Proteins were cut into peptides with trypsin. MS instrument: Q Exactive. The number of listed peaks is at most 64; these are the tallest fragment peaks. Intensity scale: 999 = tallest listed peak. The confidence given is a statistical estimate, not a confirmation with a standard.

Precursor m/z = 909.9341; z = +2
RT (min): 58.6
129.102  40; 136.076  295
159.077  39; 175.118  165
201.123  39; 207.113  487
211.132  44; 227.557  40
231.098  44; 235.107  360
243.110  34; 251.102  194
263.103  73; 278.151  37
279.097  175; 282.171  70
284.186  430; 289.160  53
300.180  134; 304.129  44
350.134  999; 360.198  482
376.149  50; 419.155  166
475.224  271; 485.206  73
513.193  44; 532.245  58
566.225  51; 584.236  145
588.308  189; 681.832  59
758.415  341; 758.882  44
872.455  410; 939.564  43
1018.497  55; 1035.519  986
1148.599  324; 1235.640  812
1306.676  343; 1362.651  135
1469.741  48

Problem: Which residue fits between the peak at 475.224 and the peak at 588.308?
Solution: A residue mass of 113.084, that of leucine or isoleucine (L/I), matches the observed gap of 113.084.

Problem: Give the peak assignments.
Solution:
175.118	y1 +R
289.160	y2 +N
360.198	y3 +A
475.224	y4 +D
588.308	y5 +L
758.415	y7 +GL
872.455	y8 +N
1035.519	y9 +Y
1148.599	y10 +I
1235.640	y11 +S
1306.676	y12 +A
1469.741	y13 +Y
235.107	b2 +SF
350.134	b3 +D
513.193	b4 +Y
584.236	b5 +A
1018.497	y9-17
566.225	b5-18
207.113	a2
159.077	internal-AS
201.123	internal-SI
251.102	internal-DY-28
263.103	internal-FD
279.097	internal-DY
136.076	immonium Y

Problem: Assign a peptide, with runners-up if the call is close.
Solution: SFDYASIYNGLLDANR
Assignment confidence: 99%

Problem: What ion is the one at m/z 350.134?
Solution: m/z 350.134 = b3; the first 3 residues (SFD), charge 1+.